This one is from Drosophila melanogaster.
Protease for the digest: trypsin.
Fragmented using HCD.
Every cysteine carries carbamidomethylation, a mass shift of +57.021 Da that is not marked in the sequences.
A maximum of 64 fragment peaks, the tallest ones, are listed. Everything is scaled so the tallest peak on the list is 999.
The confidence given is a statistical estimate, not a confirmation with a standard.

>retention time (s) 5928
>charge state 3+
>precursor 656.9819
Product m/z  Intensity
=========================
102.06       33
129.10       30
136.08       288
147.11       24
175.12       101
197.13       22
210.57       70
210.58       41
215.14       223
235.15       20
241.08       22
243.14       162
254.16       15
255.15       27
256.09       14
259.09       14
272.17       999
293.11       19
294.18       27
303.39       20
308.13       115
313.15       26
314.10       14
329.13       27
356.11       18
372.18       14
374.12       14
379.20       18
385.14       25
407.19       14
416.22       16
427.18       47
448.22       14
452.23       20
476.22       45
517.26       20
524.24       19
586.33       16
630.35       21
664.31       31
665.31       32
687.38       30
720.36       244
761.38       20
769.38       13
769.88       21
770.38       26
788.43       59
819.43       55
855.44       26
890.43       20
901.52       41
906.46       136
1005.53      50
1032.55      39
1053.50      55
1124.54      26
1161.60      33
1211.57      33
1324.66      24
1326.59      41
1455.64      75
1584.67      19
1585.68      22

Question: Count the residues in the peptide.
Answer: It contains 17 residues.

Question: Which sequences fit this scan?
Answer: IEEDSAYEMLTTAKDPR - very high, 99%

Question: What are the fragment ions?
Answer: y2 272.17 | imm(Y) 136.08 | a2 215.14 | b2 243.14 | y1 175.12 | y7 788.43 | y8 901.52 | y9 1032.55 | y10 1161.60 | imm(E) 102.06 | y6 687.38 | y2-NH3 255.15 | y11 1324.66 | internal-EE-H2O 241.08 | internal-YE 293.11 | internal-EED-H2O 356.11 | y5 586.33 | internal-TAKD 416.22 | y2-H2O 254.16 | internal-EE 259.09 | b3 372.18 | internal-EED 374.12

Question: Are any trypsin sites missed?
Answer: 1, after K14.

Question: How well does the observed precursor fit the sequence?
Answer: The calculated m/z equals 656.9788; accordingly, the error equals +4.7 ppm.

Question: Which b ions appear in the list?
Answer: b2 and b3.